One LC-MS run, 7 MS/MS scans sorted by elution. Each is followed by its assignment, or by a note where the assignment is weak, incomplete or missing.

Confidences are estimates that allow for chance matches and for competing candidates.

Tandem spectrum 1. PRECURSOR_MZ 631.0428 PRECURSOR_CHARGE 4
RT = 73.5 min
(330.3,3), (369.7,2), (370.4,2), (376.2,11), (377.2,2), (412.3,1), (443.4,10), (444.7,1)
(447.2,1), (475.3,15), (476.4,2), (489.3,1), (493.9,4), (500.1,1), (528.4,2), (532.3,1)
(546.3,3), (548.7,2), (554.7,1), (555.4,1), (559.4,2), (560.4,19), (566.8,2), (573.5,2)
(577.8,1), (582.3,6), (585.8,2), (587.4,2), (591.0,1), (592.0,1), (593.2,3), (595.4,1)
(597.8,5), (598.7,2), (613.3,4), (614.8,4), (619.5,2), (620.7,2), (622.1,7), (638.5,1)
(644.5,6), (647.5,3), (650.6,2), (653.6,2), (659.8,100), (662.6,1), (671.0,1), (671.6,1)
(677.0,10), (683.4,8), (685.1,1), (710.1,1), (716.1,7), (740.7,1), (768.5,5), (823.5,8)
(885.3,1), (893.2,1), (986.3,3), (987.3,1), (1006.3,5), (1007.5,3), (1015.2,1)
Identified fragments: [(376.2, "y1"), (475.3, "y2"), (546.3, "y3"), (585.8, "y9^2"), (768.5, "y12^2"), (613.3, "b3"), (823.5, "b5"), (986.3, "b6"), (377.2, "y1 iso1"), (476.4, "y2 iso1"), (987.3, "b6 iso1")]
Rank 1: (+229.16)-ESS(+79.97)PLYS(+79.97)PTFSDSTSAVK(+229.16)
Assignment confidence: 30%
Not ruled out: (+229.16)-ESS(+79.97)PLYSPTFS(+79.97)DSTSAVK(+229.16) (10%); (+229.16)-ESS(+79.97)PLYSPTFSDS(+79.97)TSAVK(+229.16) (10%); (+229.16)-ESS(+79.97)PLYSPTFSDSTS(+79.97)AVK(+229.16) (10%); anything else (40%)
The site of the modification is ambiguous.

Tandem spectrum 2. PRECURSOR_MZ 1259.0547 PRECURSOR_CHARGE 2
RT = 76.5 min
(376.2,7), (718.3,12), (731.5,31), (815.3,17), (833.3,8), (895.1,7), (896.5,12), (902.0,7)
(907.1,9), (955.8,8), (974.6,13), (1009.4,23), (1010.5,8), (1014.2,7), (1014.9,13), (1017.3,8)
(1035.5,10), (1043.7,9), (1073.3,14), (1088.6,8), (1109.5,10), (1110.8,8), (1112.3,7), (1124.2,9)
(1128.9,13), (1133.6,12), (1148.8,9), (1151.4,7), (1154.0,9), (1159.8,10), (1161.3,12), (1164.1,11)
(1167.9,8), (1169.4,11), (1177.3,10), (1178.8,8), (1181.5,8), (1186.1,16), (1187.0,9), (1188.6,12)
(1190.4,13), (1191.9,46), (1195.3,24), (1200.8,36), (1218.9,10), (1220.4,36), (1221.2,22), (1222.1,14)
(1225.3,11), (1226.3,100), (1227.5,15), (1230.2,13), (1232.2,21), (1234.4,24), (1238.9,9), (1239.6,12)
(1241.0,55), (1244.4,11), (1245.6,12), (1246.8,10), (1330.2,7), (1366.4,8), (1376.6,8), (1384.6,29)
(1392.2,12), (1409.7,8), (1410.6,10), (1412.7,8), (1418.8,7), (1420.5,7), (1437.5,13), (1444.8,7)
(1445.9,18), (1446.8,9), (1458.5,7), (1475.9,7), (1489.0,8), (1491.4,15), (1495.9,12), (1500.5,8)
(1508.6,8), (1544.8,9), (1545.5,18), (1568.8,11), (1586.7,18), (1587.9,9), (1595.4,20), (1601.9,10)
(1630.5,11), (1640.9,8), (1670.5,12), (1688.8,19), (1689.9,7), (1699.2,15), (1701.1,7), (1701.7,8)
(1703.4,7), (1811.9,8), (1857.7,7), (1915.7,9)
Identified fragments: [(376.2, "y1"), (731.5, "y4"), (1009.4, "y6"), (1384.6, "y9"), (1586.7, "y11"), (1701.7, "y12"), (895.1, "y13^2"), (1017.3, "y16^2"), (1133.6, "b9"), (1508.6, "b12"), (1568.8, "y11-H2O"), (1857.7, "y14-H2O"), (718.3, "b6-H3PO4"), (833.3, "b7-H3PO4"), (1035.5, "b9-H3PO4"), (1244.4, "b10-H2O"), (1410.6, "b12-H3PO4"), (1010.5, "y6 iso1"), (1587.9, "y11 iso1")]
Rank 1: (+229.16)-S(+79.97)SASSSDSDEMDYDLELK(+229.16)
Assignment confidence: 35%
Not ruled out: (+229.16)-SS(+79.97)ASSSDSDEMDYDLELK(+229.16) (20%); (+229.16)-SSAS(+79.97)SSDSDEMDYDLELK(+229.16) (15%); (+229.16)-SSASS(+79.97)SDSDEMDYDLELK(+229.16) (15%)
The site of the modification is ambiguous.
From protein: Nuclear cap-binding protein subunit 3 (NCBP3, Q53F19)

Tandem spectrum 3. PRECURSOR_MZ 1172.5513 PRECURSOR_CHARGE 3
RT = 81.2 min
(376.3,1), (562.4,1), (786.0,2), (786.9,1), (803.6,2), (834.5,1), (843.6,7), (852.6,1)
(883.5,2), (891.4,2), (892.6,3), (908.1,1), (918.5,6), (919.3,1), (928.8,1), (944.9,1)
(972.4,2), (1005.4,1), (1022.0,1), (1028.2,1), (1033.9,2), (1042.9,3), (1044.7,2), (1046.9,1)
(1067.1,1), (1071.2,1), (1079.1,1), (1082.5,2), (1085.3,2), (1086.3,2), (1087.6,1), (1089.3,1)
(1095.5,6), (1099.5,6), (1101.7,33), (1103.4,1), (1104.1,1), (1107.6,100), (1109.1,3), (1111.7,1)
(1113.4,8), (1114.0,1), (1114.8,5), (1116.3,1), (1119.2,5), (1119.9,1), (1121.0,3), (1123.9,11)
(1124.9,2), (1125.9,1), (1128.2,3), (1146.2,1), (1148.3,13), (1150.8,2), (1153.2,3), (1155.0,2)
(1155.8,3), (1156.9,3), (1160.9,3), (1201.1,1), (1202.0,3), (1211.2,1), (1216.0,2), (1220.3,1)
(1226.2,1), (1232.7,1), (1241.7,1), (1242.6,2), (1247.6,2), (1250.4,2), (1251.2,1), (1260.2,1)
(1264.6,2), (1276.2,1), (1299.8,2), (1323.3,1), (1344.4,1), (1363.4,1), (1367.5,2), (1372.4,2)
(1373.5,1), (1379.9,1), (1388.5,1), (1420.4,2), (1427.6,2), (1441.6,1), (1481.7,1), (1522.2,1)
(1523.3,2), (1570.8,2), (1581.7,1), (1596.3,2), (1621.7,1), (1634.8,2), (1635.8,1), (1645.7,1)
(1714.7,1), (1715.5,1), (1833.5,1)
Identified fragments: [(1299.8, "y19^2"), (918.5, "b4"), (892.6, "b11^2"), (1247.6, "y9-H3PO4"), (1250.4, "y19-H3PO4^2"), (843.6, "b11-H3PO4^2"), (883.5, "b11-H2O^2"), (919.3, "b4 iso1")]
Rank 1: (+229.16)-K(+229.16)SEDS(+79.97)LLRNSDEEESAS(+79.97)ESELWK(+229.16)
Assignment confidence: 25%
Not ruled out: (+229.16)-K(+229.16)SEDSLLRNS(+79.97)DEEESAS(+79.97)ESELWK(+229.16) (20%); (+229.16)-K(+229.16)SEDS(+79.97)LLRNSDEEESASES(+79.97)ELWK(+229.16) (15%); (+229.16)-K(+229.16)SEDSLLRNS(+79.97)DEEESASES(+79.97)ELWK(+229.16) (15%); anything else (25%)
The site of the modification is ambiguous.

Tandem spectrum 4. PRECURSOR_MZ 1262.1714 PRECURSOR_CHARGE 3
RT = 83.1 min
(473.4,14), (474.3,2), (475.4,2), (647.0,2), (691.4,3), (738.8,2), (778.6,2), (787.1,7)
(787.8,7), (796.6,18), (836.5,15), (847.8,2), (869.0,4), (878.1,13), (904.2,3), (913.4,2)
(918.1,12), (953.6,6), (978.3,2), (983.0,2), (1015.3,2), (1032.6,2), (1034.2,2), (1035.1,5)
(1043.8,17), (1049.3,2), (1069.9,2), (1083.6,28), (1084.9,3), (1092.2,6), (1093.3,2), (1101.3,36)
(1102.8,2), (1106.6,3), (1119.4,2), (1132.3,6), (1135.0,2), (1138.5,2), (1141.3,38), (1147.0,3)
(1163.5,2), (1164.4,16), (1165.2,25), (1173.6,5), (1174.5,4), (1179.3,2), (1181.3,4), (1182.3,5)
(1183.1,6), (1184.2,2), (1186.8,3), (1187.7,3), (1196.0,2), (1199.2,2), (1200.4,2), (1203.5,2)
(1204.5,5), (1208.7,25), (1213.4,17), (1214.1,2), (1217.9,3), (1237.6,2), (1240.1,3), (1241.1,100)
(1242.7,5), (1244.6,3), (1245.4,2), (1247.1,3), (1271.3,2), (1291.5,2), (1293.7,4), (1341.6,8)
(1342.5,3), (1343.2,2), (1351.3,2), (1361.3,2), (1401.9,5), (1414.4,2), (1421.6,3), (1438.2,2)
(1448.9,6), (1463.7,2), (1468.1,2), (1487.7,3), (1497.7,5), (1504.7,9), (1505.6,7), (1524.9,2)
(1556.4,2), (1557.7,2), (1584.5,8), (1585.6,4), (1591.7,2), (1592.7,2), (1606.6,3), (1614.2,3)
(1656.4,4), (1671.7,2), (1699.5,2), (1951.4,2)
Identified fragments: [(473.4, "y2"), (1671.7, "y12"), (918.1, "y13^2"), (953.6, "y14^2"), (1083.6, "y16^2"), (1141.3, "y17^2"), (1293.7, "y20^2"), (1401.9, "y22^2"), (1165.2, "y28^3"), (691.4, "b6"), (1341.6, "b12"), (1504.7, "b13"), (1247.1, "b21^2"), (1557.7, "y11-NH3"), (869.0, "y13-H3PO4^2"), (1092.2, "y17-H3PO4^2"), (1173.6, "y18-H3PO4^2"), (1244.6, "y20-H3PO4^2"), (1656.4, "b29-H3PO4^2"), (836.5, "y12^2 or b7-H2O"), (1213.4, "y29-H2O^3 or y18-H2O^2"), (474.3, "y2 iso1"), (1342.5, "b12 iso1"), (1505.6, "b13 iso1")]
Rank 1: (+42.01)-SYPADDYESEAAYDPYAYPS(+79.97)DYDMHTGDPK(+229.16)
Assignment confidence: 65%
Not ruled out: (+42.01)-SYPADDYESEAAYDPYAYPSDYDMHT(+79.97)GDPK(+229.16) (25%)
The site of the modification is ambiguous.
From protein: Eukaryotic translation initiation factor 3 subunit L (EIF3L, Q9Y262)

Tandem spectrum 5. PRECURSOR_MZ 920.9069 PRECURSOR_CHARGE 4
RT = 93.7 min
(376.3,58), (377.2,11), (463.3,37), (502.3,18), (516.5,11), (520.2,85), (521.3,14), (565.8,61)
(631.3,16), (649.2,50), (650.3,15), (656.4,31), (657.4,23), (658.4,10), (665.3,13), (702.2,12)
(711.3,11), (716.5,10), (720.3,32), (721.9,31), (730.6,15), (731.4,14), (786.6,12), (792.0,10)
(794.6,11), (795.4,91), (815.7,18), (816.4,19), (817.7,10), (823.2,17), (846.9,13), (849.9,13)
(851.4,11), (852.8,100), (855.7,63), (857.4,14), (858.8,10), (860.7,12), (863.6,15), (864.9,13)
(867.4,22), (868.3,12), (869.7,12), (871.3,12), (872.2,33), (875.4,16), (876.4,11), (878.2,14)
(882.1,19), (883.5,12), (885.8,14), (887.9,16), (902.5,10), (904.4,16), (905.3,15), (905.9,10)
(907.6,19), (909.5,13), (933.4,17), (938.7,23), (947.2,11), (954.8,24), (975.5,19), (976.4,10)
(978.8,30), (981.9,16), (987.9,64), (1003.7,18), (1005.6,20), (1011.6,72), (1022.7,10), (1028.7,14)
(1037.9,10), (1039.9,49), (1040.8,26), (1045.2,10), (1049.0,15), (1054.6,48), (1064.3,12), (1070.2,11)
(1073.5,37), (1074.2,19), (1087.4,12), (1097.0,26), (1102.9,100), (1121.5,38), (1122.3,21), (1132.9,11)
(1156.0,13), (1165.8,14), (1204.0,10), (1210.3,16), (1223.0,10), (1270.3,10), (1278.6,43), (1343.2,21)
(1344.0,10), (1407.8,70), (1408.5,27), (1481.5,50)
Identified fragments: [(376.3, "y1"), (463.3, "y2"), (520.2, "y3"), (649.2, "y4"), (720.3, "y5"), (867.4, "y6"), (875.4, "b6"), (665.3, "b10^2"), (795.4, "b12^2"), (852.8, "b13^2"), (975.5, "b15^2"), (1039.9, "b16^2"), (1121.5, "b17^2"), (1278.6, "b20^2"), (1343.2, "b21^2"), (1407.8, "b22^2"), (1481.5, "b23^2"), (631.3, "y4-H2O"), (857.4, "b6-H2O"), (516.5, "b8-H3PO4^2"), (377.2, "y1 iso1"), (521.3, "y3 iso1"), (650.3, "y4 iso1"), (868.3, "y6 iso1"), (876.4, "b6 iso1")]
Rank 1: (+229.16)-QHPPADSS(+79.97)VTMEDMNEYSNIEEFAEGSK(+229.16)
Assignment confidence: 50%
Not ruled out: (+229.16)-QHPPADS(+79.97)SVTMEDMNEYSNIEEFAEGSK(+229.16) (45%)
The site of the modification is ambiguous.
From protein: Heterogeneous nuclear ribonucleoprotein D-like (HNRNPDL, O14979)

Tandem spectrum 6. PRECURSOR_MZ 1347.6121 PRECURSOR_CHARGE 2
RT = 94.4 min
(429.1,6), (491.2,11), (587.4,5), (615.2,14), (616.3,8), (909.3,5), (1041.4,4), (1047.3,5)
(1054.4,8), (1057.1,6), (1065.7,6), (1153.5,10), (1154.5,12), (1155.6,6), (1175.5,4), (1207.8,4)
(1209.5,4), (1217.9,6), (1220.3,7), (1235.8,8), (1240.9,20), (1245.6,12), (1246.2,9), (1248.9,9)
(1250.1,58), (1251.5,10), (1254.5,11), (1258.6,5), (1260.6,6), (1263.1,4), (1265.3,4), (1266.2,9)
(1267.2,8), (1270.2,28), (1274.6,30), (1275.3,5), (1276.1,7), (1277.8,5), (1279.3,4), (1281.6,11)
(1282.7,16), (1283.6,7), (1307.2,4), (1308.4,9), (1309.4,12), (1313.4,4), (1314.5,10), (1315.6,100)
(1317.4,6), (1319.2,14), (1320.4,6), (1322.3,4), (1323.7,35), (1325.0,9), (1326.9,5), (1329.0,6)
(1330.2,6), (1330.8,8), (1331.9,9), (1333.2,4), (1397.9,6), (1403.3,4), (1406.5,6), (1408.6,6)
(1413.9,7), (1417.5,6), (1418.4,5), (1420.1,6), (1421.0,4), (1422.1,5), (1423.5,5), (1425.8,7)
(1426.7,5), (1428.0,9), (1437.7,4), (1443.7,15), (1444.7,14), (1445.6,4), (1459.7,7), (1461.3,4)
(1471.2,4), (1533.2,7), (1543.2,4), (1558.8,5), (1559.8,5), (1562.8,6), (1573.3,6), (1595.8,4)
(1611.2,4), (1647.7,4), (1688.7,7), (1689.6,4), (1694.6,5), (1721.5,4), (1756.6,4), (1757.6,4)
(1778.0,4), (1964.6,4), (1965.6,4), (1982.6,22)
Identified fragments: [(491.2, "y5"), (1047.3, "y10"), (1314.5, "y13"), (1443.7, "y14"), (1558.8, "y15"), (1982.6, "y18"), (429.1, "b2"), (615.2, "b3"), (1251.5, "b8"), (1647.7, "b12"), (1756.6, "y17-H3PO4"), (909.3, "b6-H3PO4"), (1153.5, "b8-H3PO4"), (1282.7, "b9-H3PO4"), (587.4, "a3"), (1283.6, "b9-H3PO4 iso1"), (1444.7, "y14 iso1"), (1559.8, "y15 iso1"), (1757.6, "y17-H3PO4 iso1")]
Rank 1: (+229.16)-AQWPQS(+79.97)EDEGPLNLTLDSDGGR
Assignment confidence: 99%
From protein: Isoform 3 of Protein Wiz (WIZ, O95785-3)

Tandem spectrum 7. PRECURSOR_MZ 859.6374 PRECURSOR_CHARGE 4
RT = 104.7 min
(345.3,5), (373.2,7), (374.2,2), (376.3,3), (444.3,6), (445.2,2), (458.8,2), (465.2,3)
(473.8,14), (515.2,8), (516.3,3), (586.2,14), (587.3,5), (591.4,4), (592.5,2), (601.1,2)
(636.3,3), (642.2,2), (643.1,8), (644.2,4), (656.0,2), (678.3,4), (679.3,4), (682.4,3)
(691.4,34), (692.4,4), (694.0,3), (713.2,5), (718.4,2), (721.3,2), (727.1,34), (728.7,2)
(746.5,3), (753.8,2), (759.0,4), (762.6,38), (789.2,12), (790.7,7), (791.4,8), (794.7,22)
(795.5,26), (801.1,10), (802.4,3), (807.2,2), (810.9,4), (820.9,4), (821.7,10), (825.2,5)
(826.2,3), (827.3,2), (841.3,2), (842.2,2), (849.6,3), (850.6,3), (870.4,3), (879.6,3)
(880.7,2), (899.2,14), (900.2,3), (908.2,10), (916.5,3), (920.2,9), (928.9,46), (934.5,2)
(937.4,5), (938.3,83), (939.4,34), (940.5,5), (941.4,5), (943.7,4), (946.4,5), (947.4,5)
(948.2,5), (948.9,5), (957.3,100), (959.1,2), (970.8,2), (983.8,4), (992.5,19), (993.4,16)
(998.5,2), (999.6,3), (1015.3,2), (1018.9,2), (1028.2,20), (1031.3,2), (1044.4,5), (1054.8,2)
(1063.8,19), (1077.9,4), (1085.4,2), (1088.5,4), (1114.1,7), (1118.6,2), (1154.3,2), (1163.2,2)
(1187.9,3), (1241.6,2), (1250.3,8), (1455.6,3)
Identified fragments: [(345.3, "y3"), (444.3, "y4"), (591.4, "y5"), (849.6, "y8"), (946.4, "y9"), (473.8, "y9^2"), (928.9, "y18^2"), (957.3, "y19^2"), (992.5, "y20^2"), (1028.2, "y21^2"), (1063.8, "y22^2"), (938.3, "b6"), (691.4, "b10^2"), (762.6, "b12^2"), (908.2, "y19-H3PO4^2"), (937.4, "b7-H3PO4"), (727.1, "b11^2 or b5-H3PO4"), (920.2, "b17-H3PO4^2 or y18-NH3^2"), (445.2, "y4 iso1"), (592.5, "y5 iso1"), (939.4, "b6 iso1")]
Rank 1: (+229.16)-SDS(+79.97)PEIPFQAAAGPSDGLDASS(+79.97)PGNSFVGLR
Assignment confidence: 70%
Not ruled out: (+229.16)-SDS(+79.97)PEIPFQAAAGPSDGLDAS(+79.97)SPGNSFVGLR (15%); (+229.16)-S(+79.97)DSPEIPFQAAAGPSDGLDASS(+79.97)PGNSFVGLR (10%)
The site of the modification is ambiguous.
From protein: TP53-binding protein 1 (TP53BP1, Q12888)

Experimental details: The sample under study is from Homo sapiens. The peptides come from proteins digested with trypsin. Instrument: Orbitrap Fusion Lumos (fragmentation by CID). Fragments were measured at unit resolution, so match them within 0.5 m/z.